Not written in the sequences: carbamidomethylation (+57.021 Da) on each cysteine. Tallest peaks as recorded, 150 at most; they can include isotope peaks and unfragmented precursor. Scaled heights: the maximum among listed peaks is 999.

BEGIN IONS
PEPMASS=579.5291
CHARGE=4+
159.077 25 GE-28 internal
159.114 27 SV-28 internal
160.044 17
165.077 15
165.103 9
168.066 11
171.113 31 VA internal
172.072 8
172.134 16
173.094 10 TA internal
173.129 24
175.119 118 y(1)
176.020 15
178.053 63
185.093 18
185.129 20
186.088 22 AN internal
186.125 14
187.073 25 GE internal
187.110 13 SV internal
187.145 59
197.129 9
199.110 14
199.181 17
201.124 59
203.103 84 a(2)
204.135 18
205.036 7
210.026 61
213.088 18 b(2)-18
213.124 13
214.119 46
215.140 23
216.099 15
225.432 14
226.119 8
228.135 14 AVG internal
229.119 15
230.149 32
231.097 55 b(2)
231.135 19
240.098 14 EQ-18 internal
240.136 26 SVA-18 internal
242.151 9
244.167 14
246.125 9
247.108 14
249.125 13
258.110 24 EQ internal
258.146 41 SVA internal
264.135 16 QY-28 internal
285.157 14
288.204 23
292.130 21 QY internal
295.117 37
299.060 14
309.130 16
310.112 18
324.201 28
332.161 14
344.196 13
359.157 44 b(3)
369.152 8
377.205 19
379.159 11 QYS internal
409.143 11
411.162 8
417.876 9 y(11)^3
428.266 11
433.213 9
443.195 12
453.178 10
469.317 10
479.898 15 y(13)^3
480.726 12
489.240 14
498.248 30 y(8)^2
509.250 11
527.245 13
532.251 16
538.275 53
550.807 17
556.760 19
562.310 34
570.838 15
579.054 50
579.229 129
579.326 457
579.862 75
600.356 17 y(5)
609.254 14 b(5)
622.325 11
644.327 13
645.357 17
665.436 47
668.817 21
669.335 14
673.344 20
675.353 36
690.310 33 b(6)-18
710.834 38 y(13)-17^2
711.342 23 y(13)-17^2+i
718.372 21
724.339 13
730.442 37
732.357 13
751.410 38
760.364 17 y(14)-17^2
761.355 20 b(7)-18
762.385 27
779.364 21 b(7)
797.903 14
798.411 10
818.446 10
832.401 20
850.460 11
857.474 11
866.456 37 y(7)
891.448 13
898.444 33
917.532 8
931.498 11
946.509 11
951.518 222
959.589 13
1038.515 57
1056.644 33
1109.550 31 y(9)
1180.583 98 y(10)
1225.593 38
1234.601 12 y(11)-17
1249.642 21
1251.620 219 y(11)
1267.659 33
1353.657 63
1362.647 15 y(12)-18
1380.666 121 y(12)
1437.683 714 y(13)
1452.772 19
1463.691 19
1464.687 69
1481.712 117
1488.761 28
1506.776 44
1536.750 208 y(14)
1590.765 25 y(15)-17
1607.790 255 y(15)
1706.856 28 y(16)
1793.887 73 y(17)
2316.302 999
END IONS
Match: TEQYSVAVGEAANEHETAPRR
Match confidence: almost certain, 99%
Chemical formula: C96H151N31O36; Mass error: -2.8 ppm; Intensity explained: 39%; Bonds covered: 15 of 20; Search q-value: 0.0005; Source protein: Long-chain-fatty-acid--CoA ligase 4 (FAA4, P47912); Protein positions: 2-22; Order not fixed by the main ion series: T1-E2, H15-E16, T17-R20

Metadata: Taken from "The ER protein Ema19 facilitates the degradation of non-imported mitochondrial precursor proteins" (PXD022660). Organisms in this study: Chlamydomonas reinhardtii and Saccharomyces cerevisiae. The study asks how the ER membrane protein Ema19 affects the fate of mitochondrial precursor proteins that fail to be imported in yeast. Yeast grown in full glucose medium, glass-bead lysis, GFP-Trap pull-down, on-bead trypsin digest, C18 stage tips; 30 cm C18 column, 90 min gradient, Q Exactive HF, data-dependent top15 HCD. The sample: material: cell lysate; medium: full medium with 2% glucose; extract: GFP-Trap co-immunoprecipitation, on-bead tryptic digest. Cleaved with trypsin. Instrument | Q Exactive HF. Fragment peaks have been charge-reduced to 1+ wherever their charge could be determined.